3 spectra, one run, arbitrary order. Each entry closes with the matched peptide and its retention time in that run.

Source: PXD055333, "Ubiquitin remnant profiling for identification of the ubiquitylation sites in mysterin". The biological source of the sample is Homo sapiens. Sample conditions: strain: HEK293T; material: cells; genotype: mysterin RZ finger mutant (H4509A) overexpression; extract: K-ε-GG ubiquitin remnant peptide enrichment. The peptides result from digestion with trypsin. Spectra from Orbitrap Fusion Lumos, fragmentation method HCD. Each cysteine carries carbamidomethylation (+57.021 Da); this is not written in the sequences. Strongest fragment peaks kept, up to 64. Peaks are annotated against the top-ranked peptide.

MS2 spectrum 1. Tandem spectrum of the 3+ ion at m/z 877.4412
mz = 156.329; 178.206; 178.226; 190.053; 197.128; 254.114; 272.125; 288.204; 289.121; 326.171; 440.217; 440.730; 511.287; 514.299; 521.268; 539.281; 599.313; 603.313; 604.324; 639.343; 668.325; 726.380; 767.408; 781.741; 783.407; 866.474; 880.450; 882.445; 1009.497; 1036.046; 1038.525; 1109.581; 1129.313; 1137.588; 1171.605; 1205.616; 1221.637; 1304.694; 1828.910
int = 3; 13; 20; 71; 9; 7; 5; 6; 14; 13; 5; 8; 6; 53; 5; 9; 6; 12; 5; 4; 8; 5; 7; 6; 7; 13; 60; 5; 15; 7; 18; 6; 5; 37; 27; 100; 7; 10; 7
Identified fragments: 288.204 = y2; 514.299 = y4; 726.380 = y6; 783.407 = y7; 880.450 = y8; 440.730 = y8(2+); 1009.497 = y9; 1205.616 = y11; 603.313 = y11(2+); 1304.694 = y12; 1036.046 = y18(2+); 1171.605 = y21(2+); 190.053 = b1; 289.121 = b2; 197.128 = int(VP); 254.114 = int(PSS-18); 272.125 = int(PSS); 326.171 = int(PVE); 440.217 = int(PSSPA); 539.281 = int(PSSPAV); 599.313 = int(VEK[GG]Q); 639.343 = int(PAVEK[GG]); 767.408 = int(PAVEK[GG]Q)
What it could be:
* [Acetyl]-M[Oxidation]VPSSPAVEK[GG]QVPVEPGPDPELR	near certain, 99%
Eluted at 73.9 min

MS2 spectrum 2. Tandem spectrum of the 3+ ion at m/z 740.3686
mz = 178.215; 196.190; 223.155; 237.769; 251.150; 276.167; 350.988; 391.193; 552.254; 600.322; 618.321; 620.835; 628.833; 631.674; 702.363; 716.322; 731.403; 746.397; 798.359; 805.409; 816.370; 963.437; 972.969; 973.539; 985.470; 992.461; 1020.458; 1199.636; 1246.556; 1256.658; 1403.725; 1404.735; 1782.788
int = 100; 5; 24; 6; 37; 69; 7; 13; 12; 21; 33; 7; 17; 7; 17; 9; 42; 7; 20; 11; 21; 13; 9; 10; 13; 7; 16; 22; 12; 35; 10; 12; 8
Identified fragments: 276.167 = y2; 391.193 = y3; 618.321 = y5; 731.403 = y6; 973.539 = y7; 1199.636 = y9; 600.322 = y9(2+); 1256.658 = y10; 628.833 = y10(2+); 1403.725 = y11; 702.363 = y11(2+); 251.150 = b2; 552.254 = b4; 816.370 = b6; 963.437 = b7; 1020.458 = b8; 1246.556 = b10; 798.359 = b6-18; 223.155 = a2; 992.461 = a8; 1404.735 = y11 M+1
What it could be:
* HLWDYTFGPEK[GG]LNIDTR	near certain, 99%
Eluted at 78.6 min

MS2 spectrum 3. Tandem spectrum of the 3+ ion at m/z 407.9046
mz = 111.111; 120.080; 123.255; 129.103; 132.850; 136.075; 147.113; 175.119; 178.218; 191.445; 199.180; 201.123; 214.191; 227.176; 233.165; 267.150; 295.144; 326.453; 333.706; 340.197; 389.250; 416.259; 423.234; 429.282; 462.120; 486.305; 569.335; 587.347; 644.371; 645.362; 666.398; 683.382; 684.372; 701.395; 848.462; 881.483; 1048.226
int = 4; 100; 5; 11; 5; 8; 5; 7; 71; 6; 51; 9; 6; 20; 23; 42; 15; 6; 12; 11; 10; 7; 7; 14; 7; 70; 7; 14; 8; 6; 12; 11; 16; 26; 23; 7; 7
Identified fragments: 147.113 = y1; 389.250 = y2; 486.305 = y3; 587.347 = y4; 701.395 = y5; 848.462 = y6; 227.176 = b2; 129.103 = y1-18; 569.335 = y4-18; 683.382 = y5-18; 684.372 = y5-17; 199.180 = a2; 267.150 = int(FF-28); 295.144 = int(FF); 340.197 = int(PK[GG]); 120.080 = F immonium
What it could be:
* ILFFNTPK[GG]K	near certain, 99%
Eluted at 60.2 min